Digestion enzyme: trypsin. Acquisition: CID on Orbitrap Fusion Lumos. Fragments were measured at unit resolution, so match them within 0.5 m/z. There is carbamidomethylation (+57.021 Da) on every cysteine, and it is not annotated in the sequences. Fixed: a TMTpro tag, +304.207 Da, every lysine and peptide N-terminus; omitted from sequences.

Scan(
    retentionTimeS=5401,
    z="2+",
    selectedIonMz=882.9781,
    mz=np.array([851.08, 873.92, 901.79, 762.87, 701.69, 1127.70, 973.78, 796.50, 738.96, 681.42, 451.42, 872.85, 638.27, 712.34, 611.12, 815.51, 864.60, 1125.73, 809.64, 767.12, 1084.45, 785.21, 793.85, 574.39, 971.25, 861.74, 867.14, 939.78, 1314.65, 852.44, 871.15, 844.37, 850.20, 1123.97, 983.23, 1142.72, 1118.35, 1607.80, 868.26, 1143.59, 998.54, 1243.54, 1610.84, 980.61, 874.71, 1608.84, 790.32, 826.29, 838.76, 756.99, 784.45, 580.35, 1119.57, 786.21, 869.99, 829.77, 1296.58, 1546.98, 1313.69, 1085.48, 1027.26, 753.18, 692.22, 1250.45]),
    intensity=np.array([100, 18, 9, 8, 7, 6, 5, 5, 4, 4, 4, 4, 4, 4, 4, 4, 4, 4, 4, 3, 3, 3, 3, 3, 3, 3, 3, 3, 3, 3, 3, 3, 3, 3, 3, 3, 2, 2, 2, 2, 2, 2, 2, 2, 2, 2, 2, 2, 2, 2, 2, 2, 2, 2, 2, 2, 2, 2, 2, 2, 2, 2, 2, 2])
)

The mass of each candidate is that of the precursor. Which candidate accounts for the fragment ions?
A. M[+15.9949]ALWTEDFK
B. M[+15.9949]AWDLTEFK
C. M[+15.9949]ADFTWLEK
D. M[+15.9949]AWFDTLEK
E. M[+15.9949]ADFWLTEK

E

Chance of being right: 99%
Ions assigned:
| m/z | ion |
|---|---|
| 873.92 | precursor-H2O++ |
| 1127.70 | y6 |
| 681.42 | y3 |
| 451.42 | y1 |
| 638.27 | b3 |
| 1084.45 | b6 |
| 785.21 | b4 |
| 971.25 | b5 |
| 1314.65 | b8 |
| 980.61 | y5 |
| 580.35 | y2 |
| 786.21 | b4 M+1 |
| 1085.48 | b6 M+1 |